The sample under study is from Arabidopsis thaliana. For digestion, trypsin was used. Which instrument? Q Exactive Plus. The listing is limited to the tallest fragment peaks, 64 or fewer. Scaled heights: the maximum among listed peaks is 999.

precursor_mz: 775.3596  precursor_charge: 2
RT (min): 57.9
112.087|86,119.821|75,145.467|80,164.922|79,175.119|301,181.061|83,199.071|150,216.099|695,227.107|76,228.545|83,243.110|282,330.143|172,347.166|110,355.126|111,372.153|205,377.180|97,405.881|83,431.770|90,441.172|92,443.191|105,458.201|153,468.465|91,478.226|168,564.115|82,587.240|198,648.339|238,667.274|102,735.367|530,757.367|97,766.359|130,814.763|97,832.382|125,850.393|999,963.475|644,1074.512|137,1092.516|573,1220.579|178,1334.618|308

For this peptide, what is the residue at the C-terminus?
R (arginine).

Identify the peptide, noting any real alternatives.
SQNQELN[Deamidated]SGLTSDR - secure

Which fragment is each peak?
y8+ at 850.39; b2+ at 216.10; y9+ at 963.48; y10+ at 1092.52; y7+ at 735.37; y12+ at 1334.62; y1+ at 175.12; internal QN at 243.11; y6+ at 648.34; internal NQE at 372.15; b5+ at 587.24; y11+ at 1220.58; b3+ at 330.14; y4+ at 478.23; b4+ at 458.20; b2-NH3+ at 199.07; y10-H2O+ at 1074.51; precursor-H2O++ at 766.36; y8-H2O+ at 832.38; y3+ at 377.18; b4-NH3+ at 441.17; R-NH3 immonium at 112.09

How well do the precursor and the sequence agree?
The calculated m/z equals 775.3581; accordingly, the error equals +2.0 ppm.

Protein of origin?
Calmodulin-binding transcription activator 3 (CAMTA3, Q8GSA7), residues 338 to 351; number of other genes with the same peptide: 4.

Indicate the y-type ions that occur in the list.
y1, y3, y4, y6, y7, y8, y9, y10, y11 and y12.